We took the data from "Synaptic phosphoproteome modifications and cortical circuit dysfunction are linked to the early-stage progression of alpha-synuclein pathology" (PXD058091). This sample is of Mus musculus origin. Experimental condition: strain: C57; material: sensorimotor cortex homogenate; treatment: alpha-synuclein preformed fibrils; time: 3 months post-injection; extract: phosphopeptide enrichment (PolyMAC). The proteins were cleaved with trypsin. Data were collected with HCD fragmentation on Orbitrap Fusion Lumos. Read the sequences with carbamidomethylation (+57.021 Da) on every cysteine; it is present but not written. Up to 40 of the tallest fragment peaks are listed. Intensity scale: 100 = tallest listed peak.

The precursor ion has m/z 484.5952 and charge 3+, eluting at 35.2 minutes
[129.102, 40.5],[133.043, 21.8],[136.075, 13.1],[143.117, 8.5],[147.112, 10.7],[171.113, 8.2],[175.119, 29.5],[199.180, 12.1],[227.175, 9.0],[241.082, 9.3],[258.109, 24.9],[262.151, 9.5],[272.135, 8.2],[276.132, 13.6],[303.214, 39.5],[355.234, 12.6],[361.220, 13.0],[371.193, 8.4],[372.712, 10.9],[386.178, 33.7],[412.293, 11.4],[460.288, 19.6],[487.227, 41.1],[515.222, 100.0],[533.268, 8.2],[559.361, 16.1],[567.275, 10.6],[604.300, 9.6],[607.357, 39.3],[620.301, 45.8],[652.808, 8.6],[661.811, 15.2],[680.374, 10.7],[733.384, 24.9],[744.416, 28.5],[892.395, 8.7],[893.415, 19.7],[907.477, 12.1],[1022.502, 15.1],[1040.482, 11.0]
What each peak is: {"133.04": "imm(C(cam))", "175.12": "y_1", "303.21": "y_2", "412.29": "b_4", "533.27": "y_4", "559.36": "b_5", "620.30": "y_5", "733.38": "y_6", "893.42": "y_7", "1040.48": "y_8"}
Suggested sequence: KAVLFCLSDDKR
Probability: 99%
Runners-up: none close
Modified residues: only the fixed ones
Formula: C63H106N18O19S
Monoisotopic mass: 1450.7602 Da
Intensity explained: 29%
Bond coverage: 7 of 11
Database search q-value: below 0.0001
Measured neutral mass: 1450.764 Da
Residues whose order the peaks leave open: K1-L4
Likely co-fragmented peptide: RDNEVDGQDYHFVVSR (4+), giving y_2 262.15, b_2 272.14, y_3 361.22, b_3 386.18, y_4 460.29, b_4 515.22, y_5 607.36, y_6 744.42, y_7 907.48, y_8 1022.50